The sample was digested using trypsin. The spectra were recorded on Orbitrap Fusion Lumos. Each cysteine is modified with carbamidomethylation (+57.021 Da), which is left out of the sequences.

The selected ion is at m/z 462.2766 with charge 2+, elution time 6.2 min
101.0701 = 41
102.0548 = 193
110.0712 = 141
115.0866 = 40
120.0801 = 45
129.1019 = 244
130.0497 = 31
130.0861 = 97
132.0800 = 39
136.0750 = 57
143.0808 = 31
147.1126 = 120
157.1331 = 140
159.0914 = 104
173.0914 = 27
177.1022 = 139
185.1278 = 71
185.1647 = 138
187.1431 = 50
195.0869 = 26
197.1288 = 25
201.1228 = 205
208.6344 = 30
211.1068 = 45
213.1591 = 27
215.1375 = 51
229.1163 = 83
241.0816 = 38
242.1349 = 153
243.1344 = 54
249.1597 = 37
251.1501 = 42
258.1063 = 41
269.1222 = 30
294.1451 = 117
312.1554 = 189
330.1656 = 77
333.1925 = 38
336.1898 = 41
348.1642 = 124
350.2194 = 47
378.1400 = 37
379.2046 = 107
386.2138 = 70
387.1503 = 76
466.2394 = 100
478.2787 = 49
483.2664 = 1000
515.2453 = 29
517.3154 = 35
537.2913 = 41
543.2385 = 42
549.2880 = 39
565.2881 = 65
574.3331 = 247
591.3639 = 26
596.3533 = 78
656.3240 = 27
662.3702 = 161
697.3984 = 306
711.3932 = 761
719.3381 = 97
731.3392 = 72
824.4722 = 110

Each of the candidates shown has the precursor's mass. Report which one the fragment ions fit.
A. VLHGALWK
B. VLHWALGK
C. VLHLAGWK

A: VLHGALWK.

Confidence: near certain, 99%
Fragment ions:
ion	m/z
y6	711.39
y5	574.33
y1-H2O	129.10
H immonium	110.07
a2	185.16
y1	147.11
y7	824.47
W immonium	159.09
y1-NH3	130.09
b5	478.28
b3	350.22
y2	333.19
y4	517.32
b2	213.16
b6	591.36